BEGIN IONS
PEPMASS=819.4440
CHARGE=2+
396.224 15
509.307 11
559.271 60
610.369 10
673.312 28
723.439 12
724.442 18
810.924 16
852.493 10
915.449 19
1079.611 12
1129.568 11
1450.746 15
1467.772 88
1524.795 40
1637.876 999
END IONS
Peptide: IGPQLK[hydroxyisobutyryl]ELNPEEGK
Confidence: 90%
Elemental formula: C72H120N18O25
Monoisotopic mass: 1636.8672 Da
Cleavages seen: 8 of 13
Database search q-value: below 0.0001
Taxon: Mus musculus
Order taken from the database: P3-Q4, P10-K14
What each peak is: 396.224 b4, 509.307 b5, 559.271 y5, 673.312 y6, 723.439 b6, 810.924 precursor-NH3(2+), 852.493 b7, 915.449 y8, 1079.611 b9, 1129.568 y9, 1450.746 y12-NH3, 1467.772 y12, 1524.795 y13, 1637.876 precursor

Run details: The sample originates from Mus musculus. The sample: material: kidney. The protease here was trypsin. Spectra were acquired on timsTOF Pro. The software merged each recognised isotope cluster into one peak at charge 1.